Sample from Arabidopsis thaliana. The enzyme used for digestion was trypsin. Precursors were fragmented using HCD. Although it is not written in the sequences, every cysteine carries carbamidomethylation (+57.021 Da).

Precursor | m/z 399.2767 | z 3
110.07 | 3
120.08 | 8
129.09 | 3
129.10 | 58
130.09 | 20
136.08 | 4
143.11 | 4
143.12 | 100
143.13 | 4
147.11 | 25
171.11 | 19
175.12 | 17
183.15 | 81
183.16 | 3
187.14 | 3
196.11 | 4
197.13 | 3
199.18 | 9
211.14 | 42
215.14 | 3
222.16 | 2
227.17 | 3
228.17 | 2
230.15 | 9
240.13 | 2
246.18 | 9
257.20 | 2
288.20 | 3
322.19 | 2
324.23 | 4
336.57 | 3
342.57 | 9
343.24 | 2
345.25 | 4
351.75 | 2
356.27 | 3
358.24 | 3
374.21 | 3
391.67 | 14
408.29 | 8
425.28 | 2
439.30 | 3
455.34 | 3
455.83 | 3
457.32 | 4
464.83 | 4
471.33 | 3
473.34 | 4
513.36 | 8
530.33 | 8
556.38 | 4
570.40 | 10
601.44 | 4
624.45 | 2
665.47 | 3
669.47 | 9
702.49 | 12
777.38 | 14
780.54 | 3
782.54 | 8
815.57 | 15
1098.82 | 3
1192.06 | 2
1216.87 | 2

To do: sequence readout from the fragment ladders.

The 3+ precursor ion, m/z 399.2767, has neutral mass 1194.808 Da.

Take water plus a proton (19.018) as the start and read the y series from the C-terminus:
y1 147.11: +128.09 = K
y2 246.18: +99.07 = V
y3 345.25: +99.07 = V
y4 473.34: +128.09 = K
y5 601.44: +128.10 = K
y6 702.49: +101.05 = T
y7 815.57: +113.08 = L/I
From: last y ion; to: whole peptide (MH+); difference: 380.25 = a stretch of undetermined residues

The steps fix (380.25 Da)LTKKVVK, where a mass stands for residues that they leave open. Each L may be isoleucine.

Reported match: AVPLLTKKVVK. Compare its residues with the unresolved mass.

AVPL weighs 380.242, for the gap of 380.25.
The whole peptide comes to 1194.806 Da, against 1194.808 measured.

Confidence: almost certain, 99%
Interpreted peaks:
143.12 → a2
129.10 → y1-H2O
147.11 → y1
130.09 → y1-NH3
171.11 → b2
815.57 → y7
702.49 → y6
246.18 → y2
342.57 → y9^3
513.36 → y9^2
408.29 → y7^2
457.32 → int. TKKV
345.25 → y3
473.34 → y4
324.23 → int. PLL
601.44 → y5
464.83 → y8^2
455.34 → y4-H2O
356.27 → int. KKV
455.83 → y8-H2O^2
471.33 → int. LTKK
358.24 → int. TKK
228.17 → y2-H2O
425.28 → int. PLLT
351.75 → y6^2
343.24 → y6-NH3^2